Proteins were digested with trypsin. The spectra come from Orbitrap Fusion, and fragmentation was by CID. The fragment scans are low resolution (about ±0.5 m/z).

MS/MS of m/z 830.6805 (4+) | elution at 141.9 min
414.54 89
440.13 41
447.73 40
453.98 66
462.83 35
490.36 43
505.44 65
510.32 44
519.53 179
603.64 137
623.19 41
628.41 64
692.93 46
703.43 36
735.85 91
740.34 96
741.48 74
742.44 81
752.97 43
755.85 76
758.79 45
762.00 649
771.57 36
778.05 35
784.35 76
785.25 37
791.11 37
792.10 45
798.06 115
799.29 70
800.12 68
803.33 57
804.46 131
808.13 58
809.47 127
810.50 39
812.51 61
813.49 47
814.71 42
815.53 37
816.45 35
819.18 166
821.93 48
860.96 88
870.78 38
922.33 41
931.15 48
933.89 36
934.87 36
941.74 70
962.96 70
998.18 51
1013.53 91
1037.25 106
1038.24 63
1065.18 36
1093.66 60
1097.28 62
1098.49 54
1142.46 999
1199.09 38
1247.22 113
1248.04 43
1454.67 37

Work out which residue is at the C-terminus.
That is arginine (R).

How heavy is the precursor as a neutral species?
That works out to 3318.693 Da: (m/z − 1.00728) × 4.

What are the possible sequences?
[+229.1629]-EMLHSPLPC[+57.0215]TGGK[+229.1629]PSGDTPDVFISYR
Conf.: secure

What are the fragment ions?
414.54 b5^2, 519.53 b7^2, 735.85 b17-H2O^3, 740.34 b4, 762.00 y19^3, 784.35 y6, 785.25 y6 iso1, 809.47 b5-H2O, 810.50 b5-H2O iso1, 860.96 y22^3, 933.89 b13^2, 962.96 y16^2, 1013.53 y17^2, 1037.25 b7, 1038.24 b7 iso1, 1093.66 y18^2, 1142.46 y19^2, 1247.22 y21^2

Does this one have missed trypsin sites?
Zero.

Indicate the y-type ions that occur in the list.
y6, y16, y17, y18, y19, y21 and y22.

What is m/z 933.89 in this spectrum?
Peak at m/z 933.89, assigned b13^2: the first 13 residues (EMLHSPLPCTGGK), charge 2+.

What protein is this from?
NAD(+) hydrolase SARM1 (SARM1, Q6SZW1), residues 544 to 569.